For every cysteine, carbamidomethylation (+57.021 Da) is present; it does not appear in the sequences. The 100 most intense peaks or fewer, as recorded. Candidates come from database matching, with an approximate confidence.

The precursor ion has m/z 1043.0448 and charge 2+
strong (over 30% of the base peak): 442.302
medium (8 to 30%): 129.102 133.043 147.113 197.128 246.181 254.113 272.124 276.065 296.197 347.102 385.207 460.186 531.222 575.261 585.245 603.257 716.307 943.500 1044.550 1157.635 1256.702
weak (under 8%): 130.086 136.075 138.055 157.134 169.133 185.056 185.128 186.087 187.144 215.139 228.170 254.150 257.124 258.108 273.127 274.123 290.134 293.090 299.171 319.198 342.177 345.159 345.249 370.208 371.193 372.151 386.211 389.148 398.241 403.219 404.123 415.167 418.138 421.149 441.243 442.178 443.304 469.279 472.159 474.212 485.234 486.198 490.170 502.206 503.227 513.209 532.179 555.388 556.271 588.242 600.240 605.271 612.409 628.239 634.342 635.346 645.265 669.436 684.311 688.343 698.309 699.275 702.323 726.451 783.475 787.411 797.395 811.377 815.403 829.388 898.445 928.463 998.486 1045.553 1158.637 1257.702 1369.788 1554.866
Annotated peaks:
- y1-H2O, 129.10
- y1-NH3, 130.09
- Imm-C(cam), 133.04
- y1, 147.11
- a2, 157.13
- internal-PV-CO, 169.13
- b2, 185.13
- internal-GQ, 186.09
- internal-IT-CO, 187.14
- internal-PV, 197.13
- internal-IT, 215.14
- y2-H2O, 228.17
- y2, 246.18
- internal-AGQ, 257.12
- internal-LC, 274.12
- internal-CD, 276.07
- internal-PVV, 296.20
- internal-GQI, 299.17
- b3, 345.16
- y3, 345.25
- internal-CDA, 347.10
- internal-AGQI, 370.21
- internal-DAGQ, 372.15
- internal-LCD, 389.15
- internal-GQIV, 398.24
- internal-CDAG, 404.12
- b4-H2O, 442.18
- y4, 442.30
- y4 isotope, 443.30
- b4, 460.19
- a5, 503.23
- b5-H2O, 513.21
- b5, 531.22
- y5, 555.39
- b6, 588.24
- y6, 612.41
- b7-NH3, 699.28
- b7, 716.31
- y8, 726.45
- y9, 783.48
- b8-H2O, 811.38
- b8, 829.39
- b9, 928.46
- y10, 943.50
- y12, 1157.64
- y12 isotope, 1158.64
- y13, 1256.70
- y13 isotope, 1257.70
- y14, 1369.79
- y16, 1554.87
Rank 1: ALCDAGQIVITCGGGGIPVVK 0.99
Modifications: only the fixed ones | Chemical formula: C89H153N25O28S2 | Theoretical neutral mass: 2084.0758 Da | Matched intensity: 65% | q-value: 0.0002 | Protein: Carbamate kinase (arcC, Q73JT3) | Residues: 176-196 | Order taken from the database: A1-L2, I10-T11

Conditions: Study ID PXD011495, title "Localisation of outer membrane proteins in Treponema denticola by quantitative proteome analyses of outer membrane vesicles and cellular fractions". The sample was prepared from Treponema denticola ATCC 35405. Recorded for this sample: strain: ATCC 35405. Proteolysis was carried out with trypsin. The instrument was Q Exactive.